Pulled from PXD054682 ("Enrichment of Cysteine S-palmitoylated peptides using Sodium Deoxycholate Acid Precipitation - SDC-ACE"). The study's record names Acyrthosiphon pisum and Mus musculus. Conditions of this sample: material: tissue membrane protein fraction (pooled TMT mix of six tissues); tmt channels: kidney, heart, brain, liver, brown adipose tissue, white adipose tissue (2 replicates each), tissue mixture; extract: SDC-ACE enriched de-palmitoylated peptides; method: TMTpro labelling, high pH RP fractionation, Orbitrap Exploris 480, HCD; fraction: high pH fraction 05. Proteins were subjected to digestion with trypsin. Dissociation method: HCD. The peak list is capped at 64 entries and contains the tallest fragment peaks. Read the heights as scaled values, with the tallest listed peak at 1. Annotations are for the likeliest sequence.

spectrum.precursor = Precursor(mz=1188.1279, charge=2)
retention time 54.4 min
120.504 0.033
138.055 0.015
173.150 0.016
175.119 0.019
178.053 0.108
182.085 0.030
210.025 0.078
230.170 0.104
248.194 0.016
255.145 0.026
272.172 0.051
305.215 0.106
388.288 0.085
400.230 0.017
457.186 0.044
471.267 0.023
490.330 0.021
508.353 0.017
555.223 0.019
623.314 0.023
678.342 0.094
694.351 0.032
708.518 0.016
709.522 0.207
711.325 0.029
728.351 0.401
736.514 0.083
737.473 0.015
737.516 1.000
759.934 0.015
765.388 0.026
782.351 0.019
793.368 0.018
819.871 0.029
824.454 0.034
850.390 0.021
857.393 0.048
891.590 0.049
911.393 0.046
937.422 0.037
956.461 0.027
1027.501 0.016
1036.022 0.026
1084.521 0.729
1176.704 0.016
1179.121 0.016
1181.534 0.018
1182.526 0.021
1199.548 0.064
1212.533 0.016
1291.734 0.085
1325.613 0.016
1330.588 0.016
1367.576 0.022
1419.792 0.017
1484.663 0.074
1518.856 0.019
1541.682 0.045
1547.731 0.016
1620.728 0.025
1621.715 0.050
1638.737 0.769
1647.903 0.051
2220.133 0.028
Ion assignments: y1 (175.119), y2-17 (255.145), y2 (272.172), whole tag (305.215), y3 (400.230), int. PC[Carbamidomethyl]AQ (457.186), y4 (471.267), int. PGPGMN[Deamidated] (555.223), a1 (709.522), y6-17 (711.325), y6 (728.351), b1 (737.516), b10^2 (759.934), y16^2 (819.871), b11^2 (824.454), y7 (857.393), b3 (891.590), y8 (956.461), y9 (1027.501), y10 (1084.521), b6 (1176.704), prec-18^2 (1179.121), y11-18 (1181.534), y11-17 (1182.526), y11 (1199.548), b7 (1291.734), y12 (1330.588), b9 (1419.792), y14 (1484.663), b10 (1518.856), y15 (1541.682), y16-18 (1620.728), y16-17 (1621.715), y16 (1638.737), b11 (1647.903)
First choice: [TMTpro]-K[TMTpro]PGPGMN[Deamidated]GAVEPC[Carbamidomethyl]AQPR
Confidence: very strong, 99%
Modified residues: a TMTpro tag on the N-terminus, a TMTpro tag on K1, deamidation on N7 and carbamidomethylation on C13; Chemical formula: C89[13C]14H169N25[15N]4O30S2; Theoretical neutral mass: 2374.2383 Da; Mass error: +1.3 ppm; Intensity explained: 79%; Organism: Mus musculus; Observed mass: 2374.241 Da